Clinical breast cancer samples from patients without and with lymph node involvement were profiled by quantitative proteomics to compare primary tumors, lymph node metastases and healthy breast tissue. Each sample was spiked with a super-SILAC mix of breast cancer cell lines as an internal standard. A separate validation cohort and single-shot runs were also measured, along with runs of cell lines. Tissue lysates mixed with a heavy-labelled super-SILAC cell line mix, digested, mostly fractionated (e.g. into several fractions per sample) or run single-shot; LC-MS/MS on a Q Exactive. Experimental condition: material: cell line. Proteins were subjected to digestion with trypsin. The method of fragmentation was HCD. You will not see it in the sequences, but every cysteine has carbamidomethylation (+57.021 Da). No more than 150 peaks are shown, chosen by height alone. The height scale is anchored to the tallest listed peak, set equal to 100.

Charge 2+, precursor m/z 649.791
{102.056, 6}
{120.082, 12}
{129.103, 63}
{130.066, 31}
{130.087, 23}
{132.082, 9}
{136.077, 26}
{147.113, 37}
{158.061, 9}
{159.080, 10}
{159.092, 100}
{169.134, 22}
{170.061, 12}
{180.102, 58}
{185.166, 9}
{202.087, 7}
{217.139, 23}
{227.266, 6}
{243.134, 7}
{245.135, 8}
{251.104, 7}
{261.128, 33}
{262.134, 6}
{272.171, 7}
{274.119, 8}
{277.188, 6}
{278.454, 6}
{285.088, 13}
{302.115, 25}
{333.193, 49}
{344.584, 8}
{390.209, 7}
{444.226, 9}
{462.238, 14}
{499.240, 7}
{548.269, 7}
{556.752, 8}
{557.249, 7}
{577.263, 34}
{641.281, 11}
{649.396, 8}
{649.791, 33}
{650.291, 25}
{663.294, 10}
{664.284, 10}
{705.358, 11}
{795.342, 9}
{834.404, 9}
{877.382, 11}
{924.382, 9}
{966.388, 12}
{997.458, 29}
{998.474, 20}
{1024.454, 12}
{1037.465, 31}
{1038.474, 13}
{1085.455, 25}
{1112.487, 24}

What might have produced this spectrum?
WDYEKN[Deamidated]EWK
Chance of being right: 99%

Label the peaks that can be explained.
{"102.06": "E immonium", "129.10": "y1-H2O", "130.09": "y1-NH3", "136.08": "Y immonium", "147.11": "y1", "159.09": "W immonium", "274.12": "a2", "302.12": "b2", "333.19": "y2", "444.23": "y3-H2O", "462.24": "y3", "499.24": "y7++", "556.75": "y8++", "557.25": "y8++ isotope", "577.26": "y4", "641.28": "prec-NH3++", "649.79": "prec++", "650.29": "prec++ isotope", "705.36": "y5", "834.40": "y6", "966.39": "b7", "997.46": "y7", "1112.49": "y8"}

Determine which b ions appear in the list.
b2 and b7.